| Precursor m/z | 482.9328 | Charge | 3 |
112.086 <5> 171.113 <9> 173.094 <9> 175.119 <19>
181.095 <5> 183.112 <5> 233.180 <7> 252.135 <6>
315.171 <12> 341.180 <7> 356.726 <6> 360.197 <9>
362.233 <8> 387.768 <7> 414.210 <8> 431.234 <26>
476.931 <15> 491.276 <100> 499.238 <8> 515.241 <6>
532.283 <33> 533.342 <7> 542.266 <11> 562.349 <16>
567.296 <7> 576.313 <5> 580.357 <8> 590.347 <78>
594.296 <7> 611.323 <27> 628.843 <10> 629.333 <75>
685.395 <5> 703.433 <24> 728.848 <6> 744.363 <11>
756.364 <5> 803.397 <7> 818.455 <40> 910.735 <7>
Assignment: [TMTpro]-GEVLDPTAANR (very strong)
Mods: a TMTpro tag on the N-terminus
Elemental formula: C55[13C]7H104N16[15N]2O21
Precursor mass error: -2.3 ppm
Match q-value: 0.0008
Protein's organism: Homo sapiens
Observed mass: 1445.777 Da
Residues the ladder does not order: A9-N10
Peak annotations: 175.119 y1 | 360.197 y3 | 431.234 y4 | 532.283 y5 | 629.333 y6 | 315.171 y6(2+) | 744.363 y7 | 362.233 b1 | 491.276 b2 | 590.347 b3 | 703.433 b4 | 818.455 b5 | 414.210 y4-17 | 611.323 y6-18 | 562.349 a3 | 476.931 precursor-18(3+) | 341.180 internal-PTAA | 112.086 immonium R-17

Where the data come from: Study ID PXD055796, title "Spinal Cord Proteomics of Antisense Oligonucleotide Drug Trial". organism=Homo sapiens. Urea lysis, LysC/trypsin digestion, HLB desalting, TMT labelling with a pooled internal standard per batch, high-pH reversed-phase offline fractionation, nano C18 180-min gradient, data-dependent HCD MS/MS on Orbitrap Astral. The sample: run type: fraction series; material: spinal cord tissue; extract: high-pH reversed-phase peptide fraction; fraction: 55. The enzyme used for digestion was trypsin. Recorded with HCD fragmentation (instrument: Orbitrap Astral).